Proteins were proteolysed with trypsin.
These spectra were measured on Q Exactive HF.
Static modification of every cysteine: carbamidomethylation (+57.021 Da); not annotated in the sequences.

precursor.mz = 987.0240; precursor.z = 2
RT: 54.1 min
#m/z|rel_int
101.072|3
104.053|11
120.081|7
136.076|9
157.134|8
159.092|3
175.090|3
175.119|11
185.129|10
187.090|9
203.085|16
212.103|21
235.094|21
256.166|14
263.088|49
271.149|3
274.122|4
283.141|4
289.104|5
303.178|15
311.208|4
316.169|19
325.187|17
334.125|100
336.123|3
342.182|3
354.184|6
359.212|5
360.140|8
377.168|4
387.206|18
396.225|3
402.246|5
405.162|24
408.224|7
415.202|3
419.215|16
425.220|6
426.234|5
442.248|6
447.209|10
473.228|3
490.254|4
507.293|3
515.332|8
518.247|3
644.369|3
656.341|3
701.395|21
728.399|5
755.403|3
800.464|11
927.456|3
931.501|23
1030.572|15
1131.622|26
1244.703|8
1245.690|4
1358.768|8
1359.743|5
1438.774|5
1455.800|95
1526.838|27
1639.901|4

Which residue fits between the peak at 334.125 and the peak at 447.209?
Taking the difference yields 113.084, in agreement with leucine or isoleucine (L/I), residue mass 113.084.

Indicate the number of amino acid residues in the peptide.
19 amino acid residues.

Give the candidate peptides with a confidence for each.
MMAIAPNLTVMVGELVGAR (99%)

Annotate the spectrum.
b3+ = 334.125, y14+ = 1455.800, b2+ = 263.088, y15+ = 1526.838, y11+ = 1131.622, y9+ = 931.501, a2+ = 235.094, y7+ = 701.395, internal PN = 212.103, internal MAI = 316.169, internal MAIA = 387.206, internal PNL = 325.187, a4+ = 419.215, internal MA = 203.085, y10+ = 1030.572, y3+ = 303.178, internal AIA = 256.166, y8+ = 800.464, immonium M = 104.053, y1+ = 175.119, b4+ = 447.209, internal AI = 185.129, y12+ = 1244.703, internal AI-CO = 157.134, y5+ = 515.332, y4+ = 402.246, y14-NH3+ = 1438.774, internal PNLT = 426.234, y14++ = 728.399, a5+ = 490.254, internal APN = 283.141, internal MA-CO = 175.090, b5+ = 518.247, y15-NH3++ = 755.403, y6+ = 644.369, internal PNLTVM = 656.341, internal IAPN = 396.225

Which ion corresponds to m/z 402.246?
The peak at m/z 402.246 belongs to y4+, i.e. the last 4 residues (VGAR), charge 1+.